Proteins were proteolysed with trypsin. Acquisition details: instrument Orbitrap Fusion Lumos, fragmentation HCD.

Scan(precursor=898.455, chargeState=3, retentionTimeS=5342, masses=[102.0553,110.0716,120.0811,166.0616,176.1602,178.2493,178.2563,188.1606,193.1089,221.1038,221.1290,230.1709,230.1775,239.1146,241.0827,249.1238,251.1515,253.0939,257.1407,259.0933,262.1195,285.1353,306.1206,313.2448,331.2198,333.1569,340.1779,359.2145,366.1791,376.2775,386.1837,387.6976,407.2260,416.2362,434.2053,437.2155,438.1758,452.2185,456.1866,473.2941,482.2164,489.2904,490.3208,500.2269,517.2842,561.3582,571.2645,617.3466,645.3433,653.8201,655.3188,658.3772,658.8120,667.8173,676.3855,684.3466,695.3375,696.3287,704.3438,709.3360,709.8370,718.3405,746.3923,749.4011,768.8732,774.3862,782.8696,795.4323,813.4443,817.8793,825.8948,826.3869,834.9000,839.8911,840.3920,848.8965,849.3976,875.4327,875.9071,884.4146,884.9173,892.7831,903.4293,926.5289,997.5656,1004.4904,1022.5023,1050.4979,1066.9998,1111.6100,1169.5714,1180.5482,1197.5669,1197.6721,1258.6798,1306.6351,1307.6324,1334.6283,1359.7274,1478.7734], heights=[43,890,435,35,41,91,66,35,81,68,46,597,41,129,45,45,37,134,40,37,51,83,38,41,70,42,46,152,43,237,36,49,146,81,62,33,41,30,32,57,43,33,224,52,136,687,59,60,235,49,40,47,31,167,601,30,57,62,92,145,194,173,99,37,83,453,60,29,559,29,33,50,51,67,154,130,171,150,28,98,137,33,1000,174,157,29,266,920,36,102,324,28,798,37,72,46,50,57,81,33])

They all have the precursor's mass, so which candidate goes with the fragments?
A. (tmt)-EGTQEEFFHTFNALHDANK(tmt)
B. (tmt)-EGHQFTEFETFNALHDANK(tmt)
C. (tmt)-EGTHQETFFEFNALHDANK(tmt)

A, that is, (tmt)-EGTQEEFFHTFNALHDANK(tmt).

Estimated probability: 99%
Ions assigned:
| m/z | ion |
|---|---|
| 102.0553 | Imm-E |
| 110.0716 | Imm-H |
| 120.0811 | Imm-F |
| 221.1038 | HT-H2O internal |
| 221.1290 | TF-CO internal |
| 230.1709 | whole tag |
| 239.1146 | HT internal |
| 241.0827 | EE-H2O internal |
| 249.1238 | TF internal |
| 251.1515 | LH internal |
| 253.0939 | HD internal |
| 257.1407 | FH-CO internal |
| 259.0933 | EE internal |
| 262.1195 | FN internal |
| 285.1353 | FH internal |
| 331.2198 | a(1) |
| 333.1569 | FNA internal |
| 359.2145 | b(1) |
| 366.1791 | LHD internal |
| 376.2775 | y(1) |
| 386.1837 | FHT internal |
| 407.2260 | y(5)²⁺ |
| 416.2362 | b(2) |
| 434.2053 | TFNA internal |
| 437.2155 | ALHD internal |
| 438.1758 | HDAN internal |
| 473.2941 | y(2)-NH3 |
| 489.2904 | a(3) |
| 490.3208 | y(2) |
| 500.2269 | HTFN internal |
| 517.2842 | b(3) |
| 561.3582 | y(3) |
| 617.3466 | a(4) |
| 645.3433 | b(4) |
| 658.3772 | y(4)-H2O |
| 658.8120 | b(9)-H2O²⁺ |
| 667.8173 | b(9)²⁺ |
| 676.3855 | y(4) |
| 709.3360 | b(10)-H2O²⁺ |
| 709.8370 | b(10)-H2O²⁺+i |
| 718.3405 | b(10)²⁺ |
| 746.3923 | a(5) |
| 774.3862 | b(5) |
| 782.8696 | b(11)-H2O²⁺ |
| 795.4323 | y(5)-H2O |
| 813.4443 | y(5) |
| 839.8911 | b(12)-H2O²⁺ |
| 840.3920 | b(12)-NH3²⁺ |
| 848.8965 | b(12)²⁺ |
| 849.3976 | b(12)²⁺+i |
| 875.4327 | a(6) |
| 875.9071 | b(13)-NH3²⁺ |
| 884.4146 | b(13)²⁺ |
| 884.9173 | b(13)²⁺+i |
| 892.7831 | precursor-NH3³⁺ |
| 903.4293 | b(6) |
| 926.5289 | y(6) |
| 997.5656 | y(7) |
| 1022.5023 | a(7) |
| 1050.4979 | b(7) |
| 1066.9998 | b(16)²⁺ |
| 1111.6100 | y(8) |
| 1169.5714 | a(8) |
| 1180.5482 | b(8)-NH3 |
| 1197.5669 | b(8) |
| 1258.6798 | y(9) |
| 1306.6351 | a(9) |
| 1307.6324 | a(9)+i |
| 1334.6283 | b(9) |
| 1359.7274 | y(10) |
| 1478.7734 | y(11)-H2O |